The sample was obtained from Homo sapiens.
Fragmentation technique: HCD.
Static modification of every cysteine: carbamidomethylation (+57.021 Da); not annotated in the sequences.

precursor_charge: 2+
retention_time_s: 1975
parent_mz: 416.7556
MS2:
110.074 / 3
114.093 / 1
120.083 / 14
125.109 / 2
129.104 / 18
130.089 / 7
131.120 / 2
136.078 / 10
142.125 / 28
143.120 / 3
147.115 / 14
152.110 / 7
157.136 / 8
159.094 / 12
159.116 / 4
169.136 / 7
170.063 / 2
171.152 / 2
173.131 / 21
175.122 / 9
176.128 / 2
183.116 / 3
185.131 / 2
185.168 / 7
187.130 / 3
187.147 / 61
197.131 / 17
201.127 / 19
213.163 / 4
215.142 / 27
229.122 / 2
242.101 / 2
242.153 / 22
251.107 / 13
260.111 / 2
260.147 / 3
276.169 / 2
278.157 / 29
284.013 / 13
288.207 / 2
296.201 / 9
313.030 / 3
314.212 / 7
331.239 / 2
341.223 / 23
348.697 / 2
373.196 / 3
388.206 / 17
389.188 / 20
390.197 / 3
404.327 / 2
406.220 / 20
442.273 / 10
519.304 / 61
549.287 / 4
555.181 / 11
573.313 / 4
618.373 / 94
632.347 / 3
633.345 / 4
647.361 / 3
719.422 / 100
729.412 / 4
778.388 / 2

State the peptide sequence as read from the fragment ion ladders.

The precursor at m/z 416.7556, charge 2+, has a neutral mass of 831.497 Da.

Beginning at water plus a proton (19.018), read the y ions from the C-terminus:
y1 147.115: +128.097 = K
y2 278.157: +131.042 = M
y3 406.220: +128.063 = Q
y4 519.304: +113.084 = L/I
y5 618.373: +99.069 = V
y6 719.422: +101.049 = T
Delta (MH+ - last y): 113.08 = L/I

From a start of one proton (1.007), the b ions read from the N-terminal end:
b2 215.142: +214.135 = a gap (could be L/I + T, in either order)
b3 314.212: +99.070 = V

Peptide matched to the spectrum: ITVLQMK, computed mass 831.489 Da. The ladders do not distinguish L from I.

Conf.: confident, 98%
Peaks accounted for: 129.104: y1-H2O | 130.089: y1-NH3 | 147.115: y1 | 173.131: int TV-CO | 183.116: int TV-H2O | 185.168: int VL-CO | 187.147: a2 | 197.131: b2-H2O | 201.127: int TV | 213.163: int VL | 215.142: b2 | 242.153: int LQ | 260.111: int QM | 260.147: y2-H2O | 278.157: y2 | 296.201: b3-H2O | 314.212: b3 | 341.223: int VLQ | 373.196: int LQM | 388.206: y3-H2O | 389.188: y3-NH3 | 406.220: y3 | 442.273: int TVLQ | 519.304: y4 | 618.373: y5 | 719.422: y6